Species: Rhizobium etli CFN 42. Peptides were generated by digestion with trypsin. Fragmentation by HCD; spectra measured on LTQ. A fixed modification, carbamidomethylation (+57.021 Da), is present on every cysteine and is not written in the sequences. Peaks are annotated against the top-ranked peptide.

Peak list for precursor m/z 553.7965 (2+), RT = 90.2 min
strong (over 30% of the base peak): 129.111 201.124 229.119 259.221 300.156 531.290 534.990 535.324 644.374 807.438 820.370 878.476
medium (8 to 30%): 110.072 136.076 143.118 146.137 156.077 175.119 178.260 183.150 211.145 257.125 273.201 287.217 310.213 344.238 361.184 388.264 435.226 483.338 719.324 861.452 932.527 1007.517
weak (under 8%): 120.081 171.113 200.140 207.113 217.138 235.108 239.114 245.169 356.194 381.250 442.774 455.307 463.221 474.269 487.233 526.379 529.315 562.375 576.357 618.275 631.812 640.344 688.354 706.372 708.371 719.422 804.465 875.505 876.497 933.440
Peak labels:
mz,ion
878.48,y_8
531.29,y_5
229.12,b_2
201.12,a_2
644.37,y_6
807.44,y_7
300.16,b_3
175.12,y_1
1007.52,y_9
136.08,imm. Y
361.18,y_3
435.23,a_4
861.45,y_8-NH3
463.22,b_4
474.27,y_4
Proposed peptides:
1) VEAYIGIADR - almost certain, 99%
PTMs: none
Molecular formula: C49H79N13O16
Mass error: +1.5 ppm
Share of listed intensity explained: 40%
Measured neutral mass: 1105.578 Da
Order not fixed by the main ion series: A8-D9